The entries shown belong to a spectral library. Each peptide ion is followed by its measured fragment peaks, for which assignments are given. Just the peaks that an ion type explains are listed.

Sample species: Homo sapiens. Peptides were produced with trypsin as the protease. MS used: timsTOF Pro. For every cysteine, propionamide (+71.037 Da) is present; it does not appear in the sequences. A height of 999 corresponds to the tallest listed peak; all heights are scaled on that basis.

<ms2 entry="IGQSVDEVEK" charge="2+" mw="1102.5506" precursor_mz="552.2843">
<Mz>245.078 258.145 276.157 299.171 302.135 344.147 368.194 375.228 431.181 458.227 486.257 487.243 504.269 543.776 583.272 619.294 718.364 787.383 805.394 915.439 916.427 933.454 972.462 973.451 990.471</Mz>
<relInt>41 40 85 44 46 74 46 118 87 220 49 83 243 68 37 487 386 52 999 35 159 164 44 224 912</relInt>
<ann>"internal-DE" "y2-H2O+" "y2+" "b3+" "internal-SVD" "internal-VDE" "b4-H2O+" "y3+" "internal-SVDE" "y8-H2O++" "y4-H2O+" "y4-NH3+" "y4+" "precursor-NH3++" "b6-NH3+" "y5+" "y6+" "y7-H2O+" "y7+" "y8-H2O+" "y8-NH3+" "y8+" "y9-H2O+" "y9-NH3+" "y9+"</ann>
</ms2>
How sure: 0.99

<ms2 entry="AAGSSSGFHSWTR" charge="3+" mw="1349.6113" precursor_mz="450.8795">
<Mz>274.120 343.673 445.723 462.248 489.236 512.224 532.752 549.281 576.272 595.767 596.273 604.779 686.337 833.407 890.427 977.459 1064.481</Mz>
<relInt>59 125 57 185 151 46 183 999 169 102 128 164 723 162 308 278 143</relInt>
<ann>"internal-SW" "y5++" "y7++" "y3+" "y8++" "internal-HSWT" "y9++" "y4+" "y10++" "y11-H2O++" "y11-NH3++" "y11++" "y5+" "y6+" "y7+" "y8+" "y9+"</ann>
</ms2>
How sure: 0.99

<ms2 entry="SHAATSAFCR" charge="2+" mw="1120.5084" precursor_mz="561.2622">
<Mz>225.098 296.140 367.174 598.294 626.292 654.304 755.351 826.387 879.406 897.426</Mz>
<relInt>305 151 116 94 138 201 457 784 103 999</relInt>
<ann>"b2+" "b3+" "b4+" "a7+" "b7+" "y5+" "y6+" "y7+" "y8-H2O+" "y8+"</ann>
</ms2>
How sure: 0.99

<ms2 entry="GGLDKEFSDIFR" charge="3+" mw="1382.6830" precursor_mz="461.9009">
<Mz>305.162 322.190 355.160 373.173 409.186 435.272 471.256 492.249 512.755 532.284 550.299 582.291 600.301 619.318 620.303 637.331 747.374 766.388 784.400 895.427 913.444</Mz>
<relInt>154 435 101 150 90 668 73 129 85 59 836 146 482 75 63 999 100 83 854 147 793</relInt>
<ann>"y2-NH3+" "y2+" "internal-DKE-H2O" "internal-DKE" "b8-NH3++" "y3+" "b5+" "internal-KEFS" "y8-NH3++" "y4-H2O+" "y4+" "b6-H2O+" "b6+" "y5-H2O+" "y5-NH3+" "y5+" "b7+" "y6-H2O+" "y6+" "y7-H2O+" "y7+"</ann>
</ms2>
How sure: 0.99

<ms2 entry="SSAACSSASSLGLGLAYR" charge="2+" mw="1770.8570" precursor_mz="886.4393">
<Mz>317.148 409.223 463.198 473.190 491.194 578.229 579.326 692.412 718.286 719.373 728.369 728.871 736.290 749.435 763.886 862.520 877.432 949.544 1036.575 1080.469 1107.612 1194.646 1281.672 1455.703</Mz>
<relInt>246 355 155 276 280 157 672 190 126 83 93 164 135 999 112 297 109 555 755 119 364 370 359 79</relInt>
<ann>"b4+" "y3+" "a5+" "b5-H2O+" "b5+" "b6+" "y5+" "y6+" "b8-H2O+" "y14-H2O++" "y14++" "y14++ isotope" "b8+" "y7+" "y15++" "y8+" "precursor-H2O++" "y9+" "y10+" "b12+" "y11+" "y12+" "y13+" "y14+"</ann>
</ms2>
How sure: 0.99

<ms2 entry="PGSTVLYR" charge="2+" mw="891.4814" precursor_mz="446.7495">
<Mz>242.116 338.182 434.241 437.741 451.267 550.334 651.379 738.415 777.427 795.435</Mz>
<relInt>21 53 40 28 164 191 224 346 104 999</relInt>
<ann>"b3+" "y2+" "y3-NH3+" "precursor-H2O++" "y3+" "y4+" "y5+" "y6+" "y7-H2O+" "y7+"</ann>
</ms2>
How sure: 0.99